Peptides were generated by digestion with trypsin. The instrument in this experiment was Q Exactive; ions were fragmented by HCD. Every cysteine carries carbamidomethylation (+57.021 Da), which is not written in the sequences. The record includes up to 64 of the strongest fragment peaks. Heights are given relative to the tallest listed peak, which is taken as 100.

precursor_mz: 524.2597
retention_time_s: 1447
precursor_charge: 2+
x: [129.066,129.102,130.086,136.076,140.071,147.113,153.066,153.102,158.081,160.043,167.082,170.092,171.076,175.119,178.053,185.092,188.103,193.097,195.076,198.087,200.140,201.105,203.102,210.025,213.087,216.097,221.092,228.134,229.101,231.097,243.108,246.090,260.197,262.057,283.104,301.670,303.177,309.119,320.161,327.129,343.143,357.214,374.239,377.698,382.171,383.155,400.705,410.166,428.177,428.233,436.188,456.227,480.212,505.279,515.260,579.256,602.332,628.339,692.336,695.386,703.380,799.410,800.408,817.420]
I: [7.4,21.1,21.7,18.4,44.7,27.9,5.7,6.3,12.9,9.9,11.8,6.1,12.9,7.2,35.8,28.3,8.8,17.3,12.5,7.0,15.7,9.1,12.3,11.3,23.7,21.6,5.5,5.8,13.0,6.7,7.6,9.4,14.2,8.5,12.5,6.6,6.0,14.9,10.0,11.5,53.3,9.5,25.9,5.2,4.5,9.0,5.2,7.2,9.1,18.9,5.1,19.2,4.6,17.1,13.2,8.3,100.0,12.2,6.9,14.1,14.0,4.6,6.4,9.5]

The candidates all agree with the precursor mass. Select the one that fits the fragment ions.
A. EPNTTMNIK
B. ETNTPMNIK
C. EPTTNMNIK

ETNTPMNIK, labeled B.

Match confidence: 99%
Assignments: {"147.113": "y1", "260.197": "y2", "374.239": "y3", "505.279": "y4", "602.332": "y5", "301.670": "y5++", "703.380": "y6", "817.420": "y7", "231.097": "b2", "129.102": "y1-H2O", "130.086": "y1-NH3", "357.214": "y3-NH3", "799.410": "y7-H2O", "400.705": "y7-NH3++", "213.087": "b2-H2O", "327.129": "b3-H2O", "428.177": "b4-H2O", "203.102": "a2", "343.143": "int(PMN)", "456.227": "int(PMNI)"}